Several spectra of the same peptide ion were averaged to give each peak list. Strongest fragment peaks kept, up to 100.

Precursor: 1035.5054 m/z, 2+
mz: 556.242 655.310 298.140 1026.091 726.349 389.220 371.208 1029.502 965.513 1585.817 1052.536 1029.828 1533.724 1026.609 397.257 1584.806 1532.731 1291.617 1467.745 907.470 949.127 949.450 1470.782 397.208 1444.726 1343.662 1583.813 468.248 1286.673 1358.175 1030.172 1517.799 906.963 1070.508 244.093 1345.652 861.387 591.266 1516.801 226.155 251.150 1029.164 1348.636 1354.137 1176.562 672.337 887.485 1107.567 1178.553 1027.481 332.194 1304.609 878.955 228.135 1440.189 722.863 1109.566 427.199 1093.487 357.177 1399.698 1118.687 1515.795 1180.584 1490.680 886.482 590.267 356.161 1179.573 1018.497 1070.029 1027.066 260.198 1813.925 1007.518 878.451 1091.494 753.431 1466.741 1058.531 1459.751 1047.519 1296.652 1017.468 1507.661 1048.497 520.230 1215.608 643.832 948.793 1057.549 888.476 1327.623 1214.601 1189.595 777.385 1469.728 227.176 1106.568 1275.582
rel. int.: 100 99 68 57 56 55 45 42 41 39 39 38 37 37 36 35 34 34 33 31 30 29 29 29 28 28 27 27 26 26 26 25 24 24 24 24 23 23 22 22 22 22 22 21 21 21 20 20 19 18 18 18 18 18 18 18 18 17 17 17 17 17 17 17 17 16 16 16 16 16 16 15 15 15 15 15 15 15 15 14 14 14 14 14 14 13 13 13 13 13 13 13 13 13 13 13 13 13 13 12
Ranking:
1. KPYPEMDMVSIGPTITGPH, fairly confident, 90%
Theoretical neutral mass: 2068.9962 Da; Explained intensity: 10%; Bonds covered: 6 of 18; Protein match: Cytosol non-specific dipeptidase (pepD, P15288); Position in protein: 439-457; Species: Escherichia coli; Residues whose order the peaks leave open: K1-P2, P4-D7, M8-V9, S10-I11, P13-H19
Annotated peaks: 226.155 -> b2, 389.220 -> b3, 861.387 -> b7, 1091.494 -> b9, 1291.617 -> b11, 1348.636 -> b12, 371.208 -> b3-H2O, 949.450 -> b18-NH3^2+

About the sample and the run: The sample originates from Escherichia coli. Dissociation method: HCD.